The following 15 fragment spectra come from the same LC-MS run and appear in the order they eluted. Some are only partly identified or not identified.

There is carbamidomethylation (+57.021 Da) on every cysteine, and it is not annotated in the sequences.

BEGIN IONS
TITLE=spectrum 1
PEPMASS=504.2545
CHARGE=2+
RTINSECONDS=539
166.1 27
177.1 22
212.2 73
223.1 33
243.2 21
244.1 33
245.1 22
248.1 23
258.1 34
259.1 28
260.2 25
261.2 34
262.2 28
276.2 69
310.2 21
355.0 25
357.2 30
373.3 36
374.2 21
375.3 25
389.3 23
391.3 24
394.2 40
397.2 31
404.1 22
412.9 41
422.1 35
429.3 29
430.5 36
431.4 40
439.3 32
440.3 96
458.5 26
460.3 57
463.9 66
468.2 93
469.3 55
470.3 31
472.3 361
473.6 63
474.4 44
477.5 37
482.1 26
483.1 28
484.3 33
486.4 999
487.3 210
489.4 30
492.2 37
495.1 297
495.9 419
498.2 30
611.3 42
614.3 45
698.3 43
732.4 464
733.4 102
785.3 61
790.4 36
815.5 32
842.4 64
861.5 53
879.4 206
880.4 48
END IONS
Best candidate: unidentified

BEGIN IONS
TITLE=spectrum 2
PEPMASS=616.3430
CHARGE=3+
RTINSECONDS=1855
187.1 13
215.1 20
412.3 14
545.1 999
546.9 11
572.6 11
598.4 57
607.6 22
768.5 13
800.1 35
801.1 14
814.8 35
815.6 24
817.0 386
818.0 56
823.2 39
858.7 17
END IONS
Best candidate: no confident match

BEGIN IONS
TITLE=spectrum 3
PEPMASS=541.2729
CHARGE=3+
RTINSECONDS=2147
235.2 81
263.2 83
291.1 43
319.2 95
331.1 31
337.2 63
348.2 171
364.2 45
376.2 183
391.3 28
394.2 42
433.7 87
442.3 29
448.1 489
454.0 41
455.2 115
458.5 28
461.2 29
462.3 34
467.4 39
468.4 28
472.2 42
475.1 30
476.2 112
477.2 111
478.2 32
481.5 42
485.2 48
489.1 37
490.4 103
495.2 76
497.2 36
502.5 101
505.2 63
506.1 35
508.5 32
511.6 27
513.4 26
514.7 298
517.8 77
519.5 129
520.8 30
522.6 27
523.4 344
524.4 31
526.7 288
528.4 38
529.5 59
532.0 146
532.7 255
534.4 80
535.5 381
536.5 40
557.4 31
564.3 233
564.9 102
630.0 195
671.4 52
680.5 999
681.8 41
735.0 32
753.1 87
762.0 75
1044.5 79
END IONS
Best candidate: unknown

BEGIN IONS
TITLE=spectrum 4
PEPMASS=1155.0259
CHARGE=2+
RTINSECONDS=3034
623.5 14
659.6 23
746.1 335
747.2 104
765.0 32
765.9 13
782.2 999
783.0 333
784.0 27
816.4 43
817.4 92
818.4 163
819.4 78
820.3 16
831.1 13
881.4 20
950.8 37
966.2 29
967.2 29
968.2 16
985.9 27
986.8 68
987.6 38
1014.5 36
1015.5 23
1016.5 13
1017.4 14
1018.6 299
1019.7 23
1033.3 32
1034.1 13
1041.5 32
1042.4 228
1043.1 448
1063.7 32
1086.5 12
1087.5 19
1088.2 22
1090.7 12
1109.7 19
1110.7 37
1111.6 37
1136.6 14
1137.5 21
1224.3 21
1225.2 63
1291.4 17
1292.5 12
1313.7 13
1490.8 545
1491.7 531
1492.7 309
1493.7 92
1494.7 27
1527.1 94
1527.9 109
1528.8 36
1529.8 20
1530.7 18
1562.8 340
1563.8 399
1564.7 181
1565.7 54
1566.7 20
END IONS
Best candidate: none found

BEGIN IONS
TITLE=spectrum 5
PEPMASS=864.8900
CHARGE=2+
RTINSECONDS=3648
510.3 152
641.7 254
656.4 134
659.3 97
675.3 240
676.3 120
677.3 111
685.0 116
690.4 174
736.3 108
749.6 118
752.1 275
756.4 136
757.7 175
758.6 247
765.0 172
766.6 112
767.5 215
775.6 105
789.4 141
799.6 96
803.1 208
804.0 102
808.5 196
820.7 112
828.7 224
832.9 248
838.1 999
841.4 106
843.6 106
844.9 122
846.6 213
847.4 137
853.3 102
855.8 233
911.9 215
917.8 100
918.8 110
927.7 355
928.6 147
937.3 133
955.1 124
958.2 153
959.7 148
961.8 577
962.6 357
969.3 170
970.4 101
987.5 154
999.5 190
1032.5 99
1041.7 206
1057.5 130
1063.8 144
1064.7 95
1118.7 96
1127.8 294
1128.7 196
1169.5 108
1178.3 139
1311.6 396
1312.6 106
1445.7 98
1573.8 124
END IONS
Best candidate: unknown

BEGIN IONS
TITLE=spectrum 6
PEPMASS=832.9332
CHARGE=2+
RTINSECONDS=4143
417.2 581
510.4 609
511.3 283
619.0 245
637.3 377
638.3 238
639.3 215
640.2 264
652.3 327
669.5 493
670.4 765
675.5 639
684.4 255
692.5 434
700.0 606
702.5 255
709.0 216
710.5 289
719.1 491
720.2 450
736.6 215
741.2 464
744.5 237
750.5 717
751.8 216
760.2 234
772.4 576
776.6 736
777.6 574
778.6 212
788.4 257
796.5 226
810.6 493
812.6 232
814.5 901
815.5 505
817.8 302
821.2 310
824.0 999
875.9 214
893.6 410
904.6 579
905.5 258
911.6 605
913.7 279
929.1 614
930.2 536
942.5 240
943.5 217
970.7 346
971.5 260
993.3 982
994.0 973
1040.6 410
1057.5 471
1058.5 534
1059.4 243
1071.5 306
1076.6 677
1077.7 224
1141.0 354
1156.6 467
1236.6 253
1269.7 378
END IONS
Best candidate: ISDICPKKDVLETF 99%
Mods: only the fixed ones
Share of listed intensity explained: 26%
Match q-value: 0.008
What each peak is: {"824.0": "prec-H2O 2+", "814.5": "b7", "776.6": "y13 2+", "1076.6": "y9", "675.5": "y11 2+", "815.5": "b7 isotope", "1057.5": "b9", "1156.6": "b10", "1269.7": "b11", "1236.6": "y10", "619.0": "y10 2+", "942.5": "b8", "796.5": "b7-H2O", "1077.7": "y9 isotope"}

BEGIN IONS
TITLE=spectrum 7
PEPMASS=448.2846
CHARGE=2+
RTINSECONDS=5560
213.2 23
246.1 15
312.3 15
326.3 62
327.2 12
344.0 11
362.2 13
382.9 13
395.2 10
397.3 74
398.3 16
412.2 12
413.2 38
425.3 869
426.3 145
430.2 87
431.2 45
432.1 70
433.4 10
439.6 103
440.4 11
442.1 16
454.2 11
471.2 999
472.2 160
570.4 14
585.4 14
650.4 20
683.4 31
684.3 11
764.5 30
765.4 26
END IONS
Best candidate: VILVPQNL 95%
Mods: none
Share of listed intensity explained: 85%
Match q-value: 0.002
What each peak is: {"471.2": "y4", "425.3": "b4", "472.2": "y4 isotope", "426.3": "b4 isotope", "439.6": "prec-H2O 2+", "397.3": "a4", "326.3": "b3", "683.4": "y6", "764.5": "b7", "213.2": "b2", "650.4": "b6", "246.1": "y2", "684.3": "y6 isotope"}

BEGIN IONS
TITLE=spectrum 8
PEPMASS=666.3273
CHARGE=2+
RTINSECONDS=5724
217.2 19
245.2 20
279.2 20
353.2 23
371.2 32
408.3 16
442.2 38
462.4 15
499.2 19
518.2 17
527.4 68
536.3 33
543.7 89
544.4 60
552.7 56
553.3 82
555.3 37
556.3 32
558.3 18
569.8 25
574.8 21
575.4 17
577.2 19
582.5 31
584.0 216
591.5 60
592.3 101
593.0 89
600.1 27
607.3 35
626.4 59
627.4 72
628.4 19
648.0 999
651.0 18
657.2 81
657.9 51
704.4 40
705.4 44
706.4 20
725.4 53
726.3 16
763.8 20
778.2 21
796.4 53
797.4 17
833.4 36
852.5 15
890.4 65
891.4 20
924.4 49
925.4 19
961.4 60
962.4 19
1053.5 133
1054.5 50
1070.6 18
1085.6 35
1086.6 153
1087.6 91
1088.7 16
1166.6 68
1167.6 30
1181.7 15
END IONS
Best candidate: ELQAGPEAQELF 99%
Mods: none
Share of listed intensity explained: 25%
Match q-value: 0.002
What each peak is: {"1053.5": "b10", "657.2": "prec-H2O 2+", "1166.6": "b11", "890.4": "y8", "961.4": "y9", "796.4": "b8", "725.4": "b7", "1054.5": "b10 isotope", "924.4": "b9", "442.2": "b4", "833.4": "y7", "607.3": "y5", "536.3": "y4", "371.2": "b3", "1167.6": "b11 isotope", "353.2": "b3-H2O", "279.2": "y2", "891.4": "y8 isotope", "925.4": "b9 isotope", "962.4": "y9 isotope", "797.4": "b8 isotope", "408.3": "y3", "726.3": "b7 isotope"}

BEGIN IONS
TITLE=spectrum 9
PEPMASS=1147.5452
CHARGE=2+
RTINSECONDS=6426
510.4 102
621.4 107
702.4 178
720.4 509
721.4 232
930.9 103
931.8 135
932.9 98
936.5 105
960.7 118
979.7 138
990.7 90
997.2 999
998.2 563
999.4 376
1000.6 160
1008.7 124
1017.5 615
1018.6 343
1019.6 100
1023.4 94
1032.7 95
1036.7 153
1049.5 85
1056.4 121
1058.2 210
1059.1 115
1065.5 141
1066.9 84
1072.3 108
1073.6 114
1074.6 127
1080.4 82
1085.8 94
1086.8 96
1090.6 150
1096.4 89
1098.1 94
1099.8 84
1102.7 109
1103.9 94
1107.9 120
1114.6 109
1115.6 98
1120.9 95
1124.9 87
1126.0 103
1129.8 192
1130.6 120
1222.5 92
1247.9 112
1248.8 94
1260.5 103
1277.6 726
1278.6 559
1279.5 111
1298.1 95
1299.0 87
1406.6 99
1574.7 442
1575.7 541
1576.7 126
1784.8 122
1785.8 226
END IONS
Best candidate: EQIHLVPAEPPEACGELSNGF 90%
Mods: only the fixed ones
Share of listed intensity explained: 37%
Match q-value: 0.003
What each peak is: {"1277.6": "y12", "1017.5": "b9", "1278.6": "y12 isotope", "720.4": "b6", "1574.7": "y15", "1018.6": "b9 isotope", "721.4": "b6 isotope", "702.4": "b6-H2O", "1036.7": "b19 2+", "1065.5": "y10-H2O or b20 2+", "979.7": "b18 2+", "1114.6": "b10", "621.4": "b5", "1260.5": "y12-NH3", "1406.6": "y13"}

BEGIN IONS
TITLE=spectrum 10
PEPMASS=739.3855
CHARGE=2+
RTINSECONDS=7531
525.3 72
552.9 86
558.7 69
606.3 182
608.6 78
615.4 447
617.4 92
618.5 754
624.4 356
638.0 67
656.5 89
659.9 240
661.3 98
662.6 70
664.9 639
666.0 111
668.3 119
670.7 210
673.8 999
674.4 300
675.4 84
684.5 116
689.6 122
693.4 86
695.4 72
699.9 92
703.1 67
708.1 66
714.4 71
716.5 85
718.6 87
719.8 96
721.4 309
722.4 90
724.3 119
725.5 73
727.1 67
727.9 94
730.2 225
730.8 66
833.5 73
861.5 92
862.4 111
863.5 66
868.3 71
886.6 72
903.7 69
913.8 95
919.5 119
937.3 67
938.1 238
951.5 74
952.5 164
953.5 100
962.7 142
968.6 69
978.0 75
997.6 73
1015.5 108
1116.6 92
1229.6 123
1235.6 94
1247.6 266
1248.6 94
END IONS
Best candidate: ELPFKGDDITMVL 95%
Mods: none
Share of listed intensity explained: 37%
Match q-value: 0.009
What each peak is: {"673.8": "b12 2+", "618.5": "y11 2+", "615.4": "b5", "624.4": "b11 2+", "1247.6": "b11", "730.2": "prec-H2O 2+", "1229.6": "b11-H2O", "1015.5": "b9", "1248.6": "b11 isotope", "1235.6": "y11", "1116.6": "b10", "997.6": "b9-H2O"}

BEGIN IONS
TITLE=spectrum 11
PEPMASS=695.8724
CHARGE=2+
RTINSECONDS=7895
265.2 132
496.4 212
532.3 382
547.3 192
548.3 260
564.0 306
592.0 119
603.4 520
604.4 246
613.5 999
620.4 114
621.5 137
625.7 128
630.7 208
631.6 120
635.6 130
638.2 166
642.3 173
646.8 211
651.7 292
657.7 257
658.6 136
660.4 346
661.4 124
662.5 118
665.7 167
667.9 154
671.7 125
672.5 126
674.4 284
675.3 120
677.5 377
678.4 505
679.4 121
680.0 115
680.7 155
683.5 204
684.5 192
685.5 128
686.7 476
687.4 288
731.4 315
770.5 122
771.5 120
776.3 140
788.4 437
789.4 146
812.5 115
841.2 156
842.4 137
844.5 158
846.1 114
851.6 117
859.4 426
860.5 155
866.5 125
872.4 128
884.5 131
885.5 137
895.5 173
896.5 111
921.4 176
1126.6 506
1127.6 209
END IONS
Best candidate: SFPTNIQAPAVVF 90%
Mods: none
Share of listed intensity explained: 36%
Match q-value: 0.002
What each peak is: {"603.4": "y6", "1126.6": "b11", "686.7": "prec-H2O 2+", "788.4": "b7", "859.4": "b8", "532.3": "y5", "660.4": "b6", "731.4": "y7", "604.4": "y6 isotope", "1127.6": "b11 isotope", "547.3": "b5", "642.3": "b6-H2O", "844.5": "y8", "860.5": "b8 isotope", "789.4": "b7 isotope", "265.2": "y2", "661.4": "b6 isotope"}

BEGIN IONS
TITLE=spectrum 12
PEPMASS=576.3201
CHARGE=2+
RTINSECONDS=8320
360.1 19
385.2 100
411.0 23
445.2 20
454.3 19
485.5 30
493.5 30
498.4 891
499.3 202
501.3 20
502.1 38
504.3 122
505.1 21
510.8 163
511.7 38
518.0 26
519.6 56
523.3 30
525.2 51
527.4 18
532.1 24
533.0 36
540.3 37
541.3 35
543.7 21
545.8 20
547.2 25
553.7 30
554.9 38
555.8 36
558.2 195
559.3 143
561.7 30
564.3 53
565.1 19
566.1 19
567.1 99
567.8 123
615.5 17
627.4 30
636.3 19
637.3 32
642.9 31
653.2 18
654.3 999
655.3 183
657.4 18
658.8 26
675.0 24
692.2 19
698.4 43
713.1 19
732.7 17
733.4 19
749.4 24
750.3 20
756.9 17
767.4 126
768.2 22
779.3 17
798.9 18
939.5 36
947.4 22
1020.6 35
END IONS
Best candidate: ENPLAELPGVL 98%
Mods: none
Share of listed intensity explained: 60%
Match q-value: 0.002
What each peak is: {"654.3": "b6", "498.4": "y5", "499.3": "y5 isotope", "655.3": "b6 isotope", "767.4": "b7", "385.2": "y4", "567.1": "prec-H2O 2+", "525.2": "b5", "698.4": "y7", "1020.6": "b10", "637.3": "b6-NH3", "627.4": "y6", "749.4": "b7-H2O", "768.2": "b7 isotope"}

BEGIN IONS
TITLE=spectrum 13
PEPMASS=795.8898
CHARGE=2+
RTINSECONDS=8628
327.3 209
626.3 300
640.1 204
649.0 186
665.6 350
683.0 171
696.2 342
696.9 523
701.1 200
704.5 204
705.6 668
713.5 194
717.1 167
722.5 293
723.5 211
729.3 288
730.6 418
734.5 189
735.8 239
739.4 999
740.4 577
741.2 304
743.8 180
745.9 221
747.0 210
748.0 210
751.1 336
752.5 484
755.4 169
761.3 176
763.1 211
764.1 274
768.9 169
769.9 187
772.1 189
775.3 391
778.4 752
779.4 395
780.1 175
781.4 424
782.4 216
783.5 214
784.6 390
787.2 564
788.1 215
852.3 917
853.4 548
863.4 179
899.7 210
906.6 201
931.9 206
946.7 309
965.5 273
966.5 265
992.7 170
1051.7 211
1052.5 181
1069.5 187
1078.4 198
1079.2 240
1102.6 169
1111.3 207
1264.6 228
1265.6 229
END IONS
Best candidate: GHMEAVNLLSSNRY 90%
Mods: none
Share of listed intensity explained: 22%
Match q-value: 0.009
What each peak is: {"739.4": "y6", "852.3": "y7 or b8", "740.4": "y6 isotope", "787.2": "prec-H2O 2+", "626.3": "y5", "965.5": "b9", "966.5": "y8", "1265.6": "y11"}

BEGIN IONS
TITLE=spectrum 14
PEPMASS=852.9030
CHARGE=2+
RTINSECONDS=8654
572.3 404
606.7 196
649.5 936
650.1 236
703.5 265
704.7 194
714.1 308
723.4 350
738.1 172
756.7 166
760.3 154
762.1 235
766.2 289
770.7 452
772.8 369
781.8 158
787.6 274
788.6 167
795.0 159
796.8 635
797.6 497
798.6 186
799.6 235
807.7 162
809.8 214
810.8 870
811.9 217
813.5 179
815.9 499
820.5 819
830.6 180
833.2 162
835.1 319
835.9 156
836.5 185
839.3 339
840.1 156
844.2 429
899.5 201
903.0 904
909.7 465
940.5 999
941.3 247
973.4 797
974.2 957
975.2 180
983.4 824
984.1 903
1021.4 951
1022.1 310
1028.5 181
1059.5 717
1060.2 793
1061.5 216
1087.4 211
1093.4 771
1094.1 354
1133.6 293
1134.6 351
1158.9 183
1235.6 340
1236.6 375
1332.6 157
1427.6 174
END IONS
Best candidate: DIDLDPETEQVNGLF 30%
What each peak is: {"844.2": "prec-H2O 2+", "572.3": "b5", "1133.6": "y10", "899.5": "b8", "1028.5": "b9"}

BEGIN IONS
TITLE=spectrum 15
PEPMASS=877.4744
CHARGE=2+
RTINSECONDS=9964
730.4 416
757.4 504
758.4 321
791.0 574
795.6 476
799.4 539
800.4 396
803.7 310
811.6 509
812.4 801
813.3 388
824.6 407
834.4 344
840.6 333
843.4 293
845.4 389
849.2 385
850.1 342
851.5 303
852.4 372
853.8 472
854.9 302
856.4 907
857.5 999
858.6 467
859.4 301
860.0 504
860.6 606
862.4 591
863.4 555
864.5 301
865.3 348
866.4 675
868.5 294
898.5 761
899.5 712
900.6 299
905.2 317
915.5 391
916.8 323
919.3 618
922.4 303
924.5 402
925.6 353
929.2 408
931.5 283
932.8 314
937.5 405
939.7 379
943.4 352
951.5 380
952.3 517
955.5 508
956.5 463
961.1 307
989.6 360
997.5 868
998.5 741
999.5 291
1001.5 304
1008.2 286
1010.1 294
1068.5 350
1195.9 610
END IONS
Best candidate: SPDCIIIVVSNPVDIL 30%
What each peak is: {"856.4": "y8", "997.5": "b9", "898.5": "b8", "799.4": "b7", "955.5": "y9", "757.4": "y7", "1068.5": "y10", "758.4": "y7 isotope", "868.5": "prec-H2O 2+"}

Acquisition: Biological source: Homo sapiens. The sample: method: Orbitrap Fusion Lumos, chymotrypsin digest, CID. Proteins were subjected to digestion with chymotrypsin. Fragmentation: CID. Low-resolution MS/MS; allow 0.5 m/z on fragment masses.